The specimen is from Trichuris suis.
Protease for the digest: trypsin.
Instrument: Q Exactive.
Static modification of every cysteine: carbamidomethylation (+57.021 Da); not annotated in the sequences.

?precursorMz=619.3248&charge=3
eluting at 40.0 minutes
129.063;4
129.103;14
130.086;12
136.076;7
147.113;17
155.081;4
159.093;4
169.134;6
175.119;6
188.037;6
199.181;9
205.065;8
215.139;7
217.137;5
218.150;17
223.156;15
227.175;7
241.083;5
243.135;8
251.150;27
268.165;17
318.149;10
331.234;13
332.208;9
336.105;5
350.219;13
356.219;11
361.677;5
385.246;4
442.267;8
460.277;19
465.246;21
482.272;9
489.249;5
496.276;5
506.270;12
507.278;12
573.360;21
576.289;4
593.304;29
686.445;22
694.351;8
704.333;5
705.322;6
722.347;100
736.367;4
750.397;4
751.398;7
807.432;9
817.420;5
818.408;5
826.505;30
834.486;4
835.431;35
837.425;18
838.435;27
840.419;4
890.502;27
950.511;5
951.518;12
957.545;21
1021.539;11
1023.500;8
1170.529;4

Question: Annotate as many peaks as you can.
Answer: y1 +K 147.113, y2 +A 218.150, y3 +L 331.234, y4 +E 460.277, y5 +I 573.360, y6 +L 686.445, y8 +GM[Oxidation] 890.502, y9 +M 1021.539, b2 +HL 251.150, b3 +V 350.219, b4 +D 465.246, b5 +Q 593.304, b6 +E 722.347, b6²⁺ 361.677, b7 +L 835.431, b9 +MG 1023.500, b10 +M[Oxidation] 1170.529, y1-H2O 129.103, y1-NH3 130.086, y4-H2O 442.267, y8-CH4SO 826.505, y9-CH4SO 957.545, b3-H2O 332.208, b6-H2O 704.333, b6-NH3 705.322, b7-H2O 817.420, b7-NH3 818.408, a2 223.156, a6 694.351, a7 807.432, internal LI-CO 199.181, internal GM[Oxidation] 205.065, internal EL-CO 215.139, internal LI 227.175, internal EL 243.135, internal GM[Oxidation]L 318.149, internal MGM[Oxidation] 336.105, internal LIE 356.219

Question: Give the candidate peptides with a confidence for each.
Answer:
- HLVDQELMGM[Oxidation]LIELAK (confidence 99%)
Further peaks fit a co-eluting peptide: ATLLSMIPSFR, charge 2, m/z 618.34; its peaks: y1 175.119, y4 506.270, y6 750.397, y7 837.425, y8 950.511